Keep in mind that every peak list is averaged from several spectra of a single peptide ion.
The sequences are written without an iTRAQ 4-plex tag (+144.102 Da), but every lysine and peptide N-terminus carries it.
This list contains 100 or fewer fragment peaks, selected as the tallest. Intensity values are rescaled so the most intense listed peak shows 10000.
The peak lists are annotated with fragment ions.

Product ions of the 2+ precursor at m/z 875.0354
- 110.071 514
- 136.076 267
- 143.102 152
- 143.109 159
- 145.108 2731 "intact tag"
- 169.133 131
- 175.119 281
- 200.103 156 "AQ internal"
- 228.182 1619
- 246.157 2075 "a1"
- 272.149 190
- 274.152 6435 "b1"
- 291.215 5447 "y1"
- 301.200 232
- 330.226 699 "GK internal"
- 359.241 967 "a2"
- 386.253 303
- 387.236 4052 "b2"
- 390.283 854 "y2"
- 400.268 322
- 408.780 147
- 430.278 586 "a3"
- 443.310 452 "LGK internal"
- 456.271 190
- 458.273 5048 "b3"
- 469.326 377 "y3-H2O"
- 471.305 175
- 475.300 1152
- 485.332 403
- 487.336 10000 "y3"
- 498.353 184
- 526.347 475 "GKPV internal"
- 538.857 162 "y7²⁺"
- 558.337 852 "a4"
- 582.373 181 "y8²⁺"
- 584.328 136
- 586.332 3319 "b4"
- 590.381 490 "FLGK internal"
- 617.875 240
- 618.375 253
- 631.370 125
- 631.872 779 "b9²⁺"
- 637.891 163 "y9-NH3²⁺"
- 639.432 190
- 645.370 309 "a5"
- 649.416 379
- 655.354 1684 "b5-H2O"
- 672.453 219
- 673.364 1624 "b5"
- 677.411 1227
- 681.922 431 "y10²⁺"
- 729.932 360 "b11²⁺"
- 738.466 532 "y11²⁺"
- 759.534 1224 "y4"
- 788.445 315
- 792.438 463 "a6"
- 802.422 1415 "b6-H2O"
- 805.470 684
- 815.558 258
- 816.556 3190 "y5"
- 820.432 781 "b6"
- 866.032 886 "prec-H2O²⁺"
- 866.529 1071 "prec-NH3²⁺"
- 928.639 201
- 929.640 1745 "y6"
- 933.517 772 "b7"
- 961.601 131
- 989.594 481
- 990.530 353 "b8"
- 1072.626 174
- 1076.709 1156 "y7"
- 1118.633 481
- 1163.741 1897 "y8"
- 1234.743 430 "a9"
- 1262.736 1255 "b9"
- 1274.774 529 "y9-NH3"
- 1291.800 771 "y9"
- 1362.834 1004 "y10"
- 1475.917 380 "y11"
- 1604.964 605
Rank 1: EIAQSFLGKPVK
Confidence: very high
Calculated monoisotopic mass: 1748.0562 Da; Bond coverage: 11 of 11

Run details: Sample species: Plasmodium falciparum. Dissociation method: HCD.